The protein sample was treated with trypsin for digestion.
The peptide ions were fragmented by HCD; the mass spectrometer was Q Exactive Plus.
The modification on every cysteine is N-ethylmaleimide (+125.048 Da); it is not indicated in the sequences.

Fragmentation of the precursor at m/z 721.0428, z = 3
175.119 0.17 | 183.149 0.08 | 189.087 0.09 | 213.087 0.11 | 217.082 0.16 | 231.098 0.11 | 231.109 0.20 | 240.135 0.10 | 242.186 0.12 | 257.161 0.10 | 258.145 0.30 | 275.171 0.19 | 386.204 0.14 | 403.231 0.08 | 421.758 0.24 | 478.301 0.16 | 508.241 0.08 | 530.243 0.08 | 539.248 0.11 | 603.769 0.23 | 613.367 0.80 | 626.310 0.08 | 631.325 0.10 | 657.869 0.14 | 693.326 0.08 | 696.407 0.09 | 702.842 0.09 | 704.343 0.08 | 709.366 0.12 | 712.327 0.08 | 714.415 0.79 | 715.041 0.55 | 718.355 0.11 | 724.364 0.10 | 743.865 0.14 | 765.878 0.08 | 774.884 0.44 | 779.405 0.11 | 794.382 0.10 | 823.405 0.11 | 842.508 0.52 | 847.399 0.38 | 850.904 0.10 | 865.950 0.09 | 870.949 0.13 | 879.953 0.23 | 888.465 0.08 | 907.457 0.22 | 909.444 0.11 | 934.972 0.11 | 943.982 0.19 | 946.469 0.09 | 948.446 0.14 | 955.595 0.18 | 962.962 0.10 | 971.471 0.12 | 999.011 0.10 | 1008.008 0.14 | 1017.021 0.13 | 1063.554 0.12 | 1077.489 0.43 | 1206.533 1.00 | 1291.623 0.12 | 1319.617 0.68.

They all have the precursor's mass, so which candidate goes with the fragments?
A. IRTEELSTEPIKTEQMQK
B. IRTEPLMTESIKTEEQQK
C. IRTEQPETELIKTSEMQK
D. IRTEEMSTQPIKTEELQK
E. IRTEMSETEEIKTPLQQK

The answer is E.

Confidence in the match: 99%
Marked peaks: 275.171 -> y2+; 403.231 -> y3+; 613.367 -> y5+; 714.415 -> y6+; 842.508 -> y7+; 421.758 -> y7++; 955.595 -> y8+; 478.301 -> y8++; 657.869 -> y11++; 946.469 -> y16++; 631.325 -> b5+; 718.355 -> b6+; 847.399 -> b7+; 948.446 -> b8+; 1077.489 -> b9+; 539.248 -> b9++; 1206.533 -> b10+; 603.769 -> b10++; 1319.617 -> b11+; 724.364 -> b12++; 774.884 -> b13++; 823.405 -> b14++; 879.953 -> b15++; 943.982 -> b16++; 1008.008 -> b17++; 257.161 -> y2-H2O+; 258.145 -> y2-NH3+; 386.204 -> y3-NH3+; 696.407 -> y6-H2O+; 530.243 -> b9-H2O++; 765.878 -> b13-H2O++; 870.949 -> b15-H2O++; 934.972 -> b16-H2O++; 999.011 -> b17-H2O++; 1291.623 -> a11+; 715.041 -> parent-H2O+++; 189.087 -> int SE-CO; 213.087 -> int TE-H2O; 217.082 -> int SE; 231.098 -> int TE; 242.186 -> int IK